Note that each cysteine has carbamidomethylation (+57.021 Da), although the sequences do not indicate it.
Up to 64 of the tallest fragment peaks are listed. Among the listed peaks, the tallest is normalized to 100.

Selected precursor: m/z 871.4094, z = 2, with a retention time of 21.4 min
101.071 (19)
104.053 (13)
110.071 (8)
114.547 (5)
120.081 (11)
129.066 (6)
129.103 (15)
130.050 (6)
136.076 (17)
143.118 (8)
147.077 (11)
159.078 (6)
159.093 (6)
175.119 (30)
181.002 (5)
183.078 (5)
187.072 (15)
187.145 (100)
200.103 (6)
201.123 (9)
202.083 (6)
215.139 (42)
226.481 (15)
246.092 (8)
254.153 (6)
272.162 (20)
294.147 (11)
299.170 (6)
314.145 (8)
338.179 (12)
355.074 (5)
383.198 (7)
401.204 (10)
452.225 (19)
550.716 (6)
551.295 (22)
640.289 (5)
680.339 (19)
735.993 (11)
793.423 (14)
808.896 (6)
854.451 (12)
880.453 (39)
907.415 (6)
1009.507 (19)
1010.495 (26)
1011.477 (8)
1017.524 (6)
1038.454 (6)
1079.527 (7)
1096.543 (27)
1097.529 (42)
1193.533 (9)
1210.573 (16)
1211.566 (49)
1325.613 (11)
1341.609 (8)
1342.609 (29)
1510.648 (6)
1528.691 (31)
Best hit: TLGEMNSESLEVNYR, probability 0.99
Modified residues: none; Precursor mass error: +3.1 ppm; Matched intensity: 51%; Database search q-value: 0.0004; From protein: DNA replication licensing factor MCM2 (MCM2, P29469); Protein positions: 233-247; Taxon: Saccharomyces cerevisiae
Matched peaks: immonium M (104.053); immonium Y (136.076); GE-CO internal (159.078); y1 (175.119); GE internal (187.072); a2 (187.145); SL internal (201.123); NS internal (202.083); b2 (215.139); MN internal (246.092); b3-H2O (254.153); b3 (272.162); y2 (338.179); b4-H2O (383.198); b4 (401.204); y3 (452.225); y4 (551.295); y5 (680.339); y6 (793.423); y7 (880.453); y8 (1009.507); y10 (1210.573); y11 (1341.609); y13-NH3 (1510.648)

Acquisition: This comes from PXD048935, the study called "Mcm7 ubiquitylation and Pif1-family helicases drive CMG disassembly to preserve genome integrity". The sample derives from Saccharomyces cerevisiae. Recorded for this sample: strain: W303 background; material: cell extract immunoprecipitate; time: mid S-phase; extract: IgG immunoprecipitation, gel lane cut into 40 slices. Peptides were generated by digestion with trypsin. The experiment used Orbitrap Exploris 480 as its mass spectrometer.